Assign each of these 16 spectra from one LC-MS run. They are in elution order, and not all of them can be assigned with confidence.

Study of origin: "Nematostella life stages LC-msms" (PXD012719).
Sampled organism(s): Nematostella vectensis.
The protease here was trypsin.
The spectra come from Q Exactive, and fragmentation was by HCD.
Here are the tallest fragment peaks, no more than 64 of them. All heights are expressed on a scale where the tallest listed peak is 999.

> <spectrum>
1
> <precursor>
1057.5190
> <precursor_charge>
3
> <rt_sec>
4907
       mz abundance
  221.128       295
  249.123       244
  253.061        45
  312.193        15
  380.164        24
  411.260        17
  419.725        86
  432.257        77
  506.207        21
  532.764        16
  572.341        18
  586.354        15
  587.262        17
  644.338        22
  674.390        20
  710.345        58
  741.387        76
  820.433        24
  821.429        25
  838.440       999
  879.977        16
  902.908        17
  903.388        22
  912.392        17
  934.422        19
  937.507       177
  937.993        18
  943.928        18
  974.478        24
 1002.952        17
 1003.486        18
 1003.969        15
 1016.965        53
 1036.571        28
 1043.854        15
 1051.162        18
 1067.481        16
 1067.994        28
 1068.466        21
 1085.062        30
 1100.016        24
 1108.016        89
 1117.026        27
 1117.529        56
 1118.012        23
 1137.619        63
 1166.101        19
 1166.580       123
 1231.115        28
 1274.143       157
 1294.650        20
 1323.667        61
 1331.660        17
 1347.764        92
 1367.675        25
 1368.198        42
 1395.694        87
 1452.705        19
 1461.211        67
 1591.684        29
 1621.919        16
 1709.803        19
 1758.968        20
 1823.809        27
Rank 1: TFMGSVSEYC[Carbamidomethyl]IHHATTPITVVPPPDREK via the M+1 peak - good
Mods: carbamidomethylation on C10; Elemental formula: C140H217N37O43S2; Cleavages seen: 13 of 27; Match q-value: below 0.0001; Observed mass: 3169.535 Da (M+1 peak); Residues the ladder does not order: T1-F2, G4-S5, S7-E8, Y9-T16, P17-I18, P24-D25, R26-K28
Labelled peaks:
ion	m/z
a2	221.128
b2	249.123
internal TPI	312.193
b3	380.164
internal PITV	411.260
y7++	419.725
y3	432.257
b5-H2O	506.207
y5	644.338
y12++	674.390
y6	741.387
y7-H2O	820.433
y7-NH3	821.429
y7	838.440
b16-H2O++	902.908
y8	937.507
y26+++	974.478
b18++	1016.965
y9	1036.571
precursor-H2O+++	1051.162
b19++	1067.481
b20-H2O++	1108.016
b20++	1117.026
b20++ isotope	1117.529
y10	1137.619
y20++	1166.101
y22++	1274.143
y23++	1323.667
y12	1347.764
y25++	1395.694
y26-NH3++	1452.705
y26++	1461.211

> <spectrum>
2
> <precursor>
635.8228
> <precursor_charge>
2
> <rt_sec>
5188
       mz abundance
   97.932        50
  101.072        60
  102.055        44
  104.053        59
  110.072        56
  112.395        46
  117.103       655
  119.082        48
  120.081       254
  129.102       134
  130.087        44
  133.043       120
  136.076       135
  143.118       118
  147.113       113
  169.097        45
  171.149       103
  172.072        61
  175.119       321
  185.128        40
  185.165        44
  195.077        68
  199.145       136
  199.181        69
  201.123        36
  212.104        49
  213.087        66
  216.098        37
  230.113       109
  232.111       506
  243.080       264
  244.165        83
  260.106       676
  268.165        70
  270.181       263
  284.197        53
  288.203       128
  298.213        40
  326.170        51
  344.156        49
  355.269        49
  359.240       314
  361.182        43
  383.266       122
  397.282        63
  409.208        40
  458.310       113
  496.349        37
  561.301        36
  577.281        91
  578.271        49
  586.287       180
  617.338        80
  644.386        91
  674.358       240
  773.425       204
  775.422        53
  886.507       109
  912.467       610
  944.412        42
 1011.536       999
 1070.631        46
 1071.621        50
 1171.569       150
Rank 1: VC[Carbamidomethyl]VN[Ammonia-loss]GNWVAIR - speculative; else VC[Carbamidomethyl]VNGN[Ammonia-loss]WVAIR - speculative
Observed mass: 1269.631 Da
Labelled peaks (first sequence):
ion	m/z
imm. C(cam)	133.043
internal GN	172.072
y1	175.119
internal AI	185.128
a2	232.111
b2	260.106
internal VAI	284.197
y2	288.203
y3	359.240
y4	458.310
y10++	586.287
y5	644.386
y8	912.467
y9	1011.536
y10	1171.569

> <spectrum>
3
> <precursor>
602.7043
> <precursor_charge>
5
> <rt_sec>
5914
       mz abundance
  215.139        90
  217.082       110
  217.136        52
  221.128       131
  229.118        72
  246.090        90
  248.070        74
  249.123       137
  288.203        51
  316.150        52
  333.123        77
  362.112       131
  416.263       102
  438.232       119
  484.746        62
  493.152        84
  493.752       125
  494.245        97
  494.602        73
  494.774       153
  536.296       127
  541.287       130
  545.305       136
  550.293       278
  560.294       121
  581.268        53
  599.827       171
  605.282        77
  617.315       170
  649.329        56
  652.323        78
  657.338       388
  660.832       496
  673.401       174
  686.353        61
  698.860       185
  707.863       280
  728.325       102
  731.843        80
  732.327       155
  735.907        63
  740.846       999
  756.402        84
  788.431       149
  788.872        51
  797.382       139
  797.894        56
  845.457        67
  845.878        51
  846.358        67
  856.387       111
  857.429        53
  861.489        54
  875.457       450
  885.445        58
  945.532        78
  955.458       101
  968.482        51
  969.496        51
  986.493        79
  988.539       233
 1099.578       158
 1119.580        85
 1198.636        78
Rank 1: VKEYHVETIVDTLC[Carbamidomethyl]SNMLSDKEQLR via the M+2 peak - firm
Mods: carbamidomethylation on C14; Elemental formula: C128H211N35O44S2; Cleavages seen: 18 of 24; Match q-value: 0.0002; Observed mass: 3008.485 Da (M+2 peak); Residues the ladder does not order: V1-H5, D11-T12, L24-R25
Labelled peaks:
ion	m/z
internal TI	215.139
internal DT	217.082
internal VE	229.118
internal NM	246.090
internal C[Carbamidomethyl]S	248.070
y2	288.203
internal VDT	316.150
internal SNM	333.123
internal C[Carbamidomethyl]SN	362.112
y3	416.263
y7++	438.232
b8-H2O++	484.746
internal C[Carbamidomethyl]SNM	493.152
b8++	493.752
y8++	494.774
b9-H2O++	541.287
y4	545.305
b9++	550.293
y9++	560.294
b10++	599.827
y10++	617.315
y11-NH3++	652.323
b5	657.338
y11++	660.832
y5	673.401
b12-H2O++	698.860
b12++	707.863
y12-H2O++	731.843
y12-NH3++	732.327
y12++	740.846
b6	756.402
y6	788.431
y13-NH3++	788.872
y13++	797.382
y7	875.457
b7	885.445
b8-H2O	968.482
b8	986.493
y8	988.539
b9	1099.578
y9	1119.580
b10	1198.636

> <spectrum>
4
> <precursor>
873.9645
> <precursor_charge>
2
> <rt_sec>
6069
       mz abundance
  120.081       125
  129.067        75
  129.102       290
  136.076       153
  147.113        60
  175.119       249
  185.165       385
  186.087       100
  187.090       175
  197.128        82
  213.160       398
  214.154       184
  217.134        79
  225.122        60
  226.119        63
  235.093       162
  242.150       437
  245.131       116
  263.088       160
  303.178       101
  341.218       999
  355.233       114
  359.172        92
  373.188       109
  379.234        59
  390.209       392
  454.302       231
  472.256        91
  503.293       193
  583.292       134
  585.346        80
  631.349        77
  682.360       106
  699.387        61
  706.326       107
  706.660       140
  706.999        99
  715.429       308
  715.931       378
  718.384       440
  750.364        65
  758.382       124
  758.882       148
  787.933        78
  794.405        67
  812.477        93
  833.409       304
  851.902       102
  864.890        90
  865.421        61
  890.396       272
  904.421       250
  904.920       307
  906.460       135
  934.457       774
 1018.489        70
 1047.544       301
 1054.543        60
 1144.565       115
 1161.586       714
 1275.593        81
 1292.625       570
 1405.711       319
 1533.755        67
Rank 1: VLQLMNLTDSQLSQR via the M+1 peak - firm
Mods: none; Elemental formula: C73H128N22O25S; Cleavages seen: 13 of 14; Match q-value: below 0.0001; Observed mass: 1745.914 Da (M+1 peak); Residues the ladder does not order: V1-L2
Labelled peaks:
ion	m/z
y1	175.119
a2	185.165
b2	213.160
internal LQ-CO	214.154
internal LQ	242.150
internal LM	245.131
y2	303.178
b3	341.218
internal LQL	355.233
internal LMN	359.172
internal QLM	373.188
y3	390.209
b4	454.302
internal LMNL	472.256
y4	503.293
b5	585.346
y5	631.349
b6-NH3	682.360
b6	699.387
y6	718.384
y13-H2O++	758.382
y13-NH3++	758.882
b7	812.477
y7	833.409
y8	934.457
y9	1047.544
y10-NH3	1144.565
y10	1161.586
y11-NH3	1275.593
y11	1292.625
y12	1405.711
y13	1533.755

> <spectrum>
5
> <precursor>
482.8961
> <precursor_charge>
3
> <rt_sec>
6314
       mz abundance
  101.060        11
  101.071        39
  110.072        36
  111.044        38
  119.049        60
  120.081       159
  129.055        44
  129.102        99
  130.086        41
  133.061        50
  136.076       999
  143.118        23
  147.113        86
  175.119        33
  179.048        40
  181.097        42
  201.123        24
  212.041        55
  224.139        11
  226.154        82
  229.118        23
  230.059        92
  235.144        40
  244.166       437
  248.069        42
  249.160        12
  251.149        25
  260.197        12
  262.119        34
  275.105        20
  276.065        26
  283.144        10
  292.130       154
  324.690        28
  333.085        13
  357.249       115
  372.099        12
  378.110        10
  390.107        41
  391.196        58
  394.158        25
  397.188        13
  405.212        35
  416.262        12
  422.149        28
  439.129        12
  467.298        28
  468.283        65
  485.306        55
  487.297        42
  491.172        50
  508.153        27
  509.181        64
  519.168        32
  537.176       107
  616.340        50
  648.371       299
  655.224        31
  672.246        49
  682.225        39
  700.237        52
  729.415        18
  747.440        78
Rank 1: N[Deamidated]C[Carbamidomethyl]GGFYVYQLPK - firm
Mods: deamidation on N1 and carbamidomethylation on C2; Elemental formula: C67H95N15O19S; Cleavages seen: 10 of 11; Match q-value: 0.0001; Observed mass: 1445.666 Da; Residues the ladder does not order: N1-C2
Labelled peaks:
ion	m/z
imm. Q	101.071
imm. F	120.081
y1-H2O	129.102
y1-NH3	130.086
imm. Y	136.076
y1	147.113
y2-H2O	226.154
y2	244.166
a2	248.069
internal GGF	262.119
b2	276.065
internal YQ	292.130
y5++	324.690
b3	333.085
y3	357.249
b4-H2O	372.099
b4	390.107
internal VYQ	391.196
internal YQL	405.212
internal C[Carbamidomethyl]GGF	422.149
y4-H2O	467.298
y4-NH3	468.283
y4	485.306
a5	509.181
b5-H2O	519.168
b5	537.176
y5	648.371
a6	672.246
b6-H2O	682.225
b6	700.237
y6	747.440

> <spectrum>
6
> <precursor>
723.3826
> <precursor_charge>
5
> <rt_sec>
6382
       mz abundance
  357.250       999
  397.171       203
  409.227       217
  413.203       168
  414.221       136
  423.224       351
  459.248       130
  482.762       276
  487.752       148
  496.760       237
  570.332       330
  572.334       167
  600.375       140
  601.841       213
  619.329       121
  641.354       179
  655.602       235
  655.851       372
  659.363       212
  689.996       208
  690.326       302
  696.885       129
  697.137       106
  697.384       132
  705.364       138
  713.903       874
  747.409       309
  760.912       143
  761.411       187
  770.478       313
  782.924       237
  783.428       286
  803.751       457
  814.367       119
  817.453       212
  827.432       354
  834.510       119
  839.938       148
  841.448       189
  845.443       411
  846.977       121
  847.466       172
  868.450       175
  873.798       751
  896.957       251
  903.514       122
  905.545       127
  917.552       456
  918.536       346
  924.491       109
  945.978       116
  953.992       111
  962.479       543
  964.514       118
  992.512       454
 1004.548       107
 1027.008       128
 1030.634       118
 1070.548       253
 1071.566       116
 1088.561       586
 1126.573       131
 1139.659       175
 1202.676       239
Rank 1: AHLHLSWFPLSDQASDLKAPQEPHASVAALFVK via the M+2 peak - good
Mods: none; Elemental formula: C167H252N44O46; Cleavages seen: 15 of 32; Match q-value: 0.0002; Observed mass: 3611.877 Da (M+2 peak); Residues the ladder does not order: A1-H4, S11-A14, S15-D16, P20-E22, P23-H24, S26-K33
Labelled peaks:
ion	m/z
internal PLSD	413.203
b7-H2O++	414.221
b7++	423.224
b4	459.248
b8-H2O++	487.752
b8++	496.760
y11++	570.332
b5	572.334
b6-H2O	641.354
b6	659.363
y14++	747.409
y15++	782.924
y15++ isotope	783.428
y23+++	803.751
a7	817.453
b7-H2O	827.432
y8	834.510
y24+++	841.448
b7	845.443
y16++	846.977
y25+++	873.798
y17++	903.514
y9	905.545
a8	964.514
b8	992.512
y19++	1004.548
y11	1139.659

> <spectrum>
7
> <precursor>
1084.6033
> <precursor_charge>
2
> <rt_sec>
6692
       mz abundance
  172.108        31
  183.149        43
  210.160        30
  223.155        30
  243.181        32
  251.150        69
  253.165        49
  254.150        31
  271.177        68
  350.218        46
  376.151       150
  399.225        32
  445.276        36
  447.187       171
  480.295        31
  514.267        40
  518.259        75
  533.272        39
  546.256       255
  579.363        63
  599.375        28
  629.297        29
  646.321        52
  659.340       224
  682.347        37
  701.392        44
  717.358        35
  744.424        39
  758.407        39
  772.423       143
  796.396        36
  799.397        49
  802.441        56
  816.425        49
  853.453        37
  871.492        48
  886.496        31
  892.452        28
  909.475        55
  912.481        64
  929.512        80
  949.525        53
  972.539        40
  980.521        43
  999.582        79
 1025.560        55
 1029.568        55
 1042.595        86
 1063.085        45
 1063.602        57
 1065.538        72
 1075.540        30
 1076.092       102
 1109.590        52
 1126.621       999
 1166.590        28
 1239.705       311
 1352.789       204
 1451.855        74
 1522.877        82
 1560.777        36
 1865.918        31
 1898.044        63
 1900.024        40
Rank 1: [Carbamyl]-KVPYDAVILPGGLTGAQNLAK - good
Mods: carbamylation on the N-terminus; Elemental formula: C98H162N26O29; Cleavages seen: 12 of 20; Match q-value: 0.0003; Observed mass: 2167.192 Da; Residues the ladder does not order: P3-D5, G12-L13, G15-Q17, N18-K21
Labelled peaks:
ion	m/z
b1	172.108
a2	243.181
b2-H2O	253.165
b2-NH3	254.150
b2	271.177
b3-H2O	350.218
internal PYD	376.151
internal DAVI	399.225
y4	445.276
internal PYDA	447.187
b4-NH3	514.267
internal PYDAV	546.256
b5-NH3	629.297
b5	646.321
internal PYDAVI	659.340
y7	701.392
b6	717.358
b7-NH3	799.397
y8	802.441
b7	816.425
b8-NH3	912.481
b8	929.512
y19++	949.525
y10	972.539
b9-NH3	1025.560
y11	1029.568
b9	1042.595
precursor-NH3++	1076.092
y12-NH3	1109.590
y12	1126.621
y13	1239.705
y14	1352.789
y15	1451.855
y16	1522.877
y19	1898.044

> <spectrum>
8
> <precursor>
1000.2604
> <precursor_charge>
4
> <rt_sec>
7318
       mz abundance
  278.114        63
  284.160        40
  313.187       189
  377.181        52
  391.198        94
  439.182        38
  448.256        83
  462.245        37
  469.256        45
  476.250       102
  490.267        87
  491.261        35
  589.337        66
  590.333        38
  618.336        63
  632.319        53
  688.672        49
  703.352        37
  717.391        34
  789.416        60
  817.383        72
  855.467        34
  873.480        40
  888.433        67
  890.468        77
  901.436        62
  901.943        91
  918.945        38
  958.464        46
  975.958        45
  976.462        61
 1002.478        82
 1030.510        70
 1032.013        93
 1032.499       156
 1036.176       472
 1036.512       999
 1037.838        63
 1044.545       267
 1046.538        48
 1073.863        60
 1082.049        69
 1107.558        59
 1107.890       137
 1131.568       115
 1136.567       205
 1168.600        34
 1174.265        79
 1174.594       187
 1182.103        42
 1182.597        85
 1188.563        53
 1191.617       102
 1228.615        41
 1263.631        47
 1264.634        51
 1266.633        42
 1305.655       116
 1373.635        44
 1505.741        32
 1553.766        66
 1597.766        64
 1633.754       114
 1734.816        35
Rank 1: VVNYLSTLPPEDRPFGIVYEESGKNFPETVGVWTR via the M+2 peak - good
Mods: none; Elemental formula: C184H275N45O55; Cleavages seen: 12 of 34; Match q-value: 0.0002; Observed mass: 3997.012 Da (M+2 peak); Residues the ladder does not order: P9-K24, P27-V30, G31-V32, W33-R35
Labelled peaks:
ion	m/z
b3	313.187
internal VNY	377.181
internal NYL	391.198
internal PPED	439.182
a4	448.256
y3	462.245
b4	476.250
internal VNYL	490.267
b5	589.337
y5	618.336
b8-NH3	873.480
y27+++	1036.176
y27+++ isotope	1036.512
y9	1044.545
y28+++	1073.863
y29+++	1107.558
y29+++ isotope	1107.890
y30+++	1136.567
y31+++	1174.265
y10-NH3	1174.594
y10	1191.617
y32+++	1228.615
y33+++	1266.633
y11	1305.655
y27++	1553.766

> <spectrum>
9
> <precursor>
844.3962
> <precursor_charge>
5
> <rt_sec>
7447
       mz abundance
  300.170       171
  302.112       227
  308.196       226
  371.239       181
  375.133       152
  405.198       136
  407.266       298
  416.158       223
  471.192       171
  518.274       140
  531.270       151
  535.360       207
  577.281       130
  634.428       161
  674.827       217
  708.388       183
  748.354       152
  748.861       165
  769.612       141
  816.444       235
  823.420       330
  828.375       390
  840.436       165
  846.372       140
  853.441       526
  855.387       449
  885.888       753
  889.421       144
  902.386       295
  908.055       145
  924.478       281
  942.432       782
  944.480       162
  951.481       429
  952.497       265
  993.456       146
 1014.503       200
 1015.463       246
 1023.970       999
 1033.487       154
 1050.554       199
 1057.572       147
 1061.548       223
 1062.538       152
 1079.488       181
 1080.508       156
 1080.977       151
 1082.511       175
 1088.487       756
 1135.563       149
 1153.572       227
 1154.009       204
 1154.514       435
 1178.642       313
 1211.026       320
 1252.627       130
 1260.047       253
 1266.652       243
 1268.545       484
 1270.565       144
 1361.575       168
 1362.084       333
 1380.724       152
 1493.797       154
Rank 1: VKPPLVTAEDQMALWDNMEYIDC[Carbamidomethyl]FATDHAPHTIEEK via the M+3 peak - firm
Mods: carbamidomethylation on C23; Elemental formula: C186H280N46O60S3; Cleavages seen: 20 of 35; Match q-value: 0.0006; Observed mass: 4216.945 Da (M+3 peak); Residues the ladder does not order: V1-L5, T7-Q11, M12-A13, A25-D27, P30-T32, E34-K36
Labelled peaks:
ion	m/z
internal LW	300.170
internal WD	302.112
b3-NH3	308.196
internal DQM	375.133
y3	405.198
internal PPLV	407.266
internal WDN	416.158
y4	518.274
y9++	531.270
b5	535.360
b6	634.428
y12++	674.827
y13++	748.354
y13++ isotope	748.861
y14++	828.375
b15++	840.436
y7	853.441
y15++	885.888
y22+++	908.055
y8	924.478
y16++	942.432
y17-NH3++	1015.463
y17++	1023.970
y9	1061.548
y18-H2O++	1079.488
y18++	1088.487
y19++	1154.009
y19++ isotope	1154.514
b11	1178.642
y20++	1211.026
y21++	1268.545
y22++	1361.575
y22++ isotope	1362.084
b13	1380.724
b14	1493.797

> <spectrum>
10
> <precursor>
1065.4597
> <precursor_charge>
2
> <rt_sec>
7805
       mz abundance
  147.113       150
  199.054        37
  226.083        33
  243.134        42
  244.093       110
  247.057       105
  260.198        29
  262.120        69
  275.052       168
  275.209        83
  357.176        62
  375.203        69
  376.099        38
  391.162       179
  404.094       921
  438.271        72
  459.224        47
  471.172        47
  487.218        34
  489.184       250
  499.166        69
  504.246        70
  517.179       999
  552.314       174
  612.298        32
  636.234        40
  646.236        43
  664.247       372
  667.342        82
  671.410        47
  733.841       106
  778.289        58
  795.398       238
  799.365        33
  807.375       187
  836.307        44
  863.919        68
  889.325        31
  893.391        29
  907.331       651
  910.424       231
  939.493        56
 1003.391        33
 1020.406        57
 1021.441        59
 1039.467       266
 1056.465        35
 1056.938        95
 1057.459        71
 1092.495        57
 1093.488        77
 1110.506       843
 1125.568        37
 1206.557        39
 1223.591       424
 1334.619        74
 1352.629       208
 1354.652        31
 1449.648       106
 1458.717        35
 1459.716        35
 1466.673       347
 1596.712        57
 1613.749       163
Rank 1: C[Pyro-carbamidomethyl]MELFNEIAEDQDNYKK - fair
Observed mass: 2128.905 Da
Labelled peaks:
ion	m/z
y1	147.113
internal NE-H2O	226.083
internal EL	243.134
internal NE	244.093
a2	247.057
internal FN	262.120
b2	275.052
y2	275.209
internal NEI	357.176
internal LFN	375.203
a3	376.099
internal FNE	391.162
b3	404.094
y3	438.271
a4	489.184
b4-H2O	499.166
internal ELFN	504.246
b4	517.179
y4	552.314
y10++	612.298
b5-H2O	646.236
b5	664.247
y5	667.342
y12++	733.841
b6	778.289
y6	795.398
y13++	807.375
y14++	863.919
b7-H2O	889.325
b7	907.331
y7	910.424
b8-NH3	1003.391
b8	1020.406
y8	1039.467
precursor-H2O++	1056.465
precursor-NH3++	1056.938
y9-H2O	1092.495
y9-NH3	1093.488
y9	1110.506
y10-NH3	1206.557
y10	1223.591
y11-H2O	1334.619
y11	1352.629
y12-NH3	1449.648
y12	1466.673
y13-NH3	1596.712
y13	1613.749

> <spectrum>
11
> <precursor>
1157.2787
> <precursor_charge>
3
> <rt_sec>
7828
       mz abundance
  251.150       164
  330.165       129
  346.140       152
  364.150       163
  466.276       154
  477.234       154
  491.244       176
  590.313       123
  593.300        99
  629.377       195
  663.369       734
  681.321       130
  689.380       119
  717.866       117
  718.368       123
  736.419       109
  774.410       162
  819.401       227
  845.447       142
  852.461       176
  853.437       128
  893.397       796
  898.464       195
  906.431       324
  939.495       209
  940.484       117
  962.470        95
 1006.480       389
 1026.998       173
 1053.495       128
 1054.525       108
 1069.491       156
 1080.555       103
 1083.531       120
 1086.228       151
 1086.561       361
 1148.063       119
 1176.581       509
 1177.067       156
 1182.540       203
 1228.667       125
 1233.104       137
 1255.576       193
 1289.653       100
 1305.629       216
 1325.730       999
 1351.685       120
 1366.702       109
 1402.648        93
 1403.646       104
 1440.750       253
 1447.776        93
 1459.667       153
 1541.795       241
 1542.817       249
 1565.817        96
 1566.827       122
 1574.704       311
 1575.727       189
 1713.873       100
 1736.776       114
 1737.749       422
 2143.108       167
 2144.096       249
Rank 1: VQRPEEISPESLSLFTLTDPPTEIVVVGTGEK via the M+2 peak - good
Mods: none; Elemental formula: C154H251N37O53; Cleavages seen: 11 of 31; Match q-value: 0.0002; Observed mass: 3468.814 Da (M+2 peak); Residues the ladder does not order: V1-R3, P4-I7, P9-L14, F15-L17, P21-V25, G28-K32
Labelled peaks:
ion	m/z
internal EIS	330.165
y5	491.244
y6	590.313
b5-NH3	593.300
y13++	663.369
y7	689.380
b13-H2O++	717.866
b13-NH3++	718.368
b14-H2O++	774.410
b7	852.461
b16-H2O++	898.464
b8	939.495
y12	1228.667
y13	1325.730
y14	1440.750
y15	1541.795
y29++	1542.817
b14	1565.817
b14 isotope	1566.827
b19	2143.108
b19 isotope	2144.096

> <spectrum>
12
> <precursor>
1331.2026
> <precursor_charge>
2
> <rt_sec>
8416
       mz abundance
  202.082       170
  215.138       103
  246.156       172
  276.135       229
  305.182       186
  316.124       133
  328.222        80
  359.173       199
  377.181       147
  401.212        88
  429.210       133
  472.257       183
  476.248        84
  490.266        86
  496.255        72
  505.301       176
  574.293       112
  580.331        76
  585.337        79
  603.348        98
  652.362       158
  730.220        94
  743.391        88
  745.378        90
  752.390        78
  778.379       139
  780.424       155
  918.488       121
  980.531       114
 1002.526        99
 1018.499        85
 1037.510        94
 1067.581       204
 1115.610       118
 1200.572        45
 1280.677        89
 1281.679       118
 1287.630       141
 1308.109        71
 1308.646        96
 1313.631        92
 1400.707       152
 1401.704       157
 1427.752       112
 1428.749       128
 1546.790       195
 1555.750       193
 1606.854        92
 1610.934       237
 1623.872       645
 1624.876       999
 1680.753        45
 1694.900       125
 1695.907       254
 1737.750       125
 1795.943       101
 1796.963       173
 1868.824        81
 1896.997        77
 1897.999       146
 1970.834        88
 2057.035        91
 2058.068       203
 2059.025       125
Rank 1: FQTLLC[Carbamidomethyl]TTAPVFNVSSLQFSITGK via the M+2 peak - firm
Mods: carbamidomethylation on C6; Elemental formula: C121H191N29O36S; Cleavages seen: 16 of 23; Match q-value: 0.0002; Observed mass: 2660.391 Da (M+2 peak); Residues the ladder does not order: F1-Q2, P10-V11, N13-V14, S16-L17, S20-I21, T22-K24
Labelled peaks:
ion	m/z
b2	276.135
y3	305.182
internal TLL	328.222
b3-H2O	359.173
b3	377.181
b4-H2O	472.257
internal SLQF	476.248
b4	490.266
y5	505.301
b5-H2O	585.337
b5	603.348
y6	652.362
b6-H2O	745.378
y7	780.424
y9	980.531
b9-H2O	1018.499
y10	1067.581
y12	1280.677
y12 isotope	1281.679
y13	1427.752
y13 isotope	1428.749
y15-NH3	1606.854
y15	1623.872
y15 isotope	1624.876
y16	1694.900
y16 isotope	1695.907
y17	1795.943
y18	1896.997
y18 isotope	1897.999
y19	2057.035

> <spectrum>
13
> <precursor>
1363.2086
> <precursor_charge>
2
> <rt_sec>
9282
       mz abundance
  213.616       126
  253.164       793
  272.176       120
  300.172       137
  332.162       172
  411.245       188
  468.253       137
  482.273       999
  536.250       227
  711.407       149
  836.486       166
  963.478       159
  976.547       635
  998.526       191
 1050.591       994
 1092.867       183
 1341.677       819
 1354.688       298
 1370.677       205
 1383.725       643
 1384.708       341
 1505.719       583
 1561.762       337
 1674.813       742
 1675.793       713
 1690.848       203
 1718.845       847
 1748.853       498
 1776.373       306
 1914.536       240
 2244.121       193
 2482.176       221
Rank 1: IRPDAVALVDAFDYSDFVLNSALGR via the M+1 peak - tentative
Observed mass: 2724.403 Da (M+1 peak)
Labelled peaks:
ion	m/z
b2-NH3	253.164
b4	482.273
b8	836.486
y9	976.547
b10	1050.591
y12	1341.677
b13	1383.725
y15	1674.813
b16	1748.853

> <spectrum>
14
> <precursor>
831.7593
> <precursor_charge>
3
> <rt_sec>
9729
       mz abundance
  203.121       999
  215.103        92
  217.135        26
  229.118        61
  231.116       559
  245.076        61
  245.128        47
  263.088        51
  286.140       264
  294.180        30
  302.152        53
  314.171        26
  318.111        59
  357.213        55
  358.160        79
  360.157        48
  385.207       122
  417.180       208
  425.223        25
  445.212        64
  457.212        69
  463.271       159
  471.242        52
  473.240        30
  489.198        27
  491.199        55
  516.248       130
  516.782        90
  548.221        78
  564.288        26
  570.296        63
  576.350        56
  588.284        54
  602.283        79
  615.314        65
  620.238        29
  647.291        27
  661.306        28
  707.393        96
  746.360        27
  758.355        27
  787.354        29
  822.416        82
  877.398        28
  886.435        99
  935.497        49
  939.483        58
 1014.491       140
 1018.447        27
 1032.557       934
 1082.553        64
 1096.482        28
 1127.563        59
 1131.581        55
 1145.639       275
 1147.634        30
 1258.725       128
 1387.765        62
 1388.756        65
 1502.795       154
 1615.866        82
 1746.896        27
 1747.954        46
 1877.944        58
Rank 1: MVVDAVMMLDELLPLDMIGMKK via the M+1 peak - firm
Mods: none; Elemental formula: C109H190N24O31S5; Cleavages seen: 16 of 21; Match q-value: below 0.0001; Observed mass: 2492.256 Da (M+1 peak); Residues the ladder does not order: M1-V2, V3-D4, G19-K22
Labelled peaks:
ion	m/z
a2	203.121
internal VD	215.103
internal LD	229.118
b2	231.116
internal DE	245.076
internal MM	263.088
internal VDA	286.140
internal AVM	302.152
internal VVD	314.171
internal LDE	358.160
internal MLD	360.157
internal VVDA	385.207
internal DAVM	417.180
b4	445.212
internal PLDM	457.212
y4	463.271
internal LDEL	471.242
internal LDMI	473.240
internal MLDE	489.198
internal MMLD	491.199
b5	516.248
y9++	516.782
internal PLDMI	570.296
y5	576.350
b6	615.314
y6	707.393
b7	746.360
y7	822.416
b8	877.398
y8	935.497
y16++	939.483
y9	1032.557
y20++	1131.581
y10	1145.639
y11	1258.725
y12	1387.765
y13	1502.795
y14	1615.866
y16	1877.944

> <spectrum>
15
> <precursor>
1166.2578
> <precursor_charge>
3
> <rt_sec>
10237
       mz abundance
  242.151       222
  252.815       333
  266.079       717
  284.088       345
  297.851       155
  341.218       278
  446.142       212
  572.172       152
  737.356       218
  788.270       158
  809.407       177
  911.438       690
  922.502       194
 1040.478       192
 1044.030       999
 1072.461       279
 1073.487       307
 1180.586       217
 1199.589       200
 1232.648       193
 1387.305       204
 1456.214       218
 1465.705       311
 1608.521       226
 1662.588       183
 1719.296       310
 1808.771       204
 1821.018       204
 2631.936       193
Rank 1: VDPELGTQAPISSLPPQWIDAVEEIQYEITR via the M+2 peak - tentative
Observed mass: 3495.752 Da (M+2 peak)
Labelled peaks:
ion	m/z
internal PPQWID	737.356
y6	809.407
b9	911.438
y7	922.502
y17++	1044.030
y9	1180.586
y12	1465.705

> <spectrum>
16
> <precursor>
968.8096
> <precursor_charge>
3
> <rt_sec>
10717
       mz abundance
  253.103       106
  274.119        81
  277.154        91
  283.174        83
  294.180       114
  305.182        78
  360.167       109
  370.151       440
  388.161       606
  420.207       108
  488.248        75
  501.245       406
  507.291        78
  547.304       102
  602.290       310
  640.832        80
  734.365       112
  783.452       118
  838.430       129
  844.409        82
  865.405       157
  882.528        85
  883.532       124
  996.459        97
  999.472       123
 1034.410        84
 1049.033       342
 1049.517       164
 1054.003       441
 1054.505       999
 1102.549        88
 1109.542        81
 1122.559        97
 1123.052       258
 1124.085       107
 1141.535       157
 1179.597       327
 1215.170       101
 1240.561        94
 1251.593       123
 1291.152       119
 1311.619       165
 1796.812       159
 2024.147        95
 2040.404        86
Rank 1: [Carbamyl]-ASWITPVPGGVGPMTVAMLMMNTVDSAK - tentative
Observed mass: 2903.407 Da
Labelled peaks:
ion	m/z
internal SW	274.119
internal PVP	294.180
y3	305.182
a3	360.167
b3-H2O	370.151
b3	388.161
y4	420.207
internal SWIT	488.248
b4	501.245
internal PVPGGV	507.291
b5	602.290
y7	734.365
y8	865.405
y9	996.459
y21++	1054.003
y21++ isotope	1054.505
y10	1109.542
y11	1240.561
y12	1311.619
y17	1796.812